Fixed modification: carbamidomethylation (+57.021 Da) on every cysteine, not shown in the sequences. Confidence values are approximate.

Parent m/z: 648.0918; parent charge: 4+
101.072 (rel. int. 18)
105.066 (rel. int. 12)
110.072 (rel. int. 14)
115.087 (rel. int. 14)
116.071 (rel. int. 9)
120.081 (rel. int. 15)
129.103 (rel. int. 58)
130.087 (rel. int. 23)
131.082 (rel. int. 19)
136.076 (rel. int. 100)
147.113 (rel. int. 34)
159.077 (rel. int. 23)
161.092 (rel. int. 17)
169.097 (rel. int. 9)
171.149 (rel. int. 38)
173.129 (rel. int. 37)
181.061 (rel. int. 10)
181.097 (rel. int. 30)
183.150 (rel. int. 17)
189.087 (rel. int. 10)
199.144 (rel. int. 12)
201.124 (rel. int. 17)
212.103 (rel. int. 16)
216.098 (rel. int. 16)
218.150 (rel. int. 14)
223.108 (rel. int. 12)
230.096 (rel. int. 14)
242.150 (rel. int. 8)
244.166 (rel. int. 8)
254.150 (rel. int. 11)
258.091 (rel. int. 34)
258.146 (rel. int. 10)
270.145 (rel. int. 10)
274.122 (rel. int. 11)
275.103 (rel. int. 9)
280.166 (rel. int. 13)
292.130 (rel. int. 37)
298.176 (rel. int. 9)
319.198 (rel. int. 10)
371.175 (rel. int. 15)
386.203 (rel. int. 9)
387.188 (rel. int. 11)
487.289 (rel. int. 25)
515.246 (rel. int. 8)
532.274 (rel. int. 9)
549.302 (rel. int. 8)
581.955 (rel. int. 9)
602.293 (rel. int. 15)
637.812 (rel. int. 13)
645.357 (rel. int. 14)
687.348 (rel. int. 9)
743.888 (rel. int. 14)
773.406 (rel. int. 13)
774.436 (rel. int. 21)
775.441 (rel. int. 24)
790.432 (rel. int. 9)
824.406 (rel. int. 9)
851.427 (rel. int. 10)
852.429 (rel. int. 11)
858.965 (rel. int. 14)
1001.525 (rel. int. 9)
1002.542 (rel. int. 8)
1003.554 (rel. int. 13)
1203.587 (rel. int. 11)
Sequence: ASLSQTDGLHARSPAPNIQLQQEK [probable, 90%]
Bonds covered: 9 of 23 | Protein match: Serine/threonine-protein kinase MRCK gamma (Cdc42bpg, Q80UW5) | Position in protein: 469-492 | Observed mass: 2588.338 Da | Order not fixed by the main ion series: A1-S2, L3-T6, D7-L9, A11-A15, P16-N17, I18-Q19, Q21-E23
Peaks accounted for: 129.103 (y1-H2O) | 147.113 (y1) | 159.077 (b2) | 130.087 (y1-NH3) | 131.082 (a2) | 101.072 (imm(Q)) | 858.965 (y15++) | 645.357 (y5) | 110.072 (imm(H)) | 254.150 (b3-H2O) | 387.188 (y3-NH3) | 852.429 (b17++) | 258.146 (y2-H2O) | 532.274 (y4) | 1001.525 (y18++) | 386.203 (y3-H2O) | 790.432 (y14++) | 515.246 (y4-NH3) | 244.166 (a3) | 549.302 (y9++)

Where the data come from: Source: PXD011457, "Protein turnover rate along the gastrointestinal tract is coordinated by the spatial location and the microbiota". Sample species: Mus musculus. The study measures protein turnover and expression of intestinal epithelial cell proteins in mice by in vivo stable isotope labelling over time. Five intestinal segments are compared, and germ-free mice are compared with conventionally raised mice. Sample details: fraction: SAX fraction pH 11. The protease used was trypsin. Frag. method: HCD.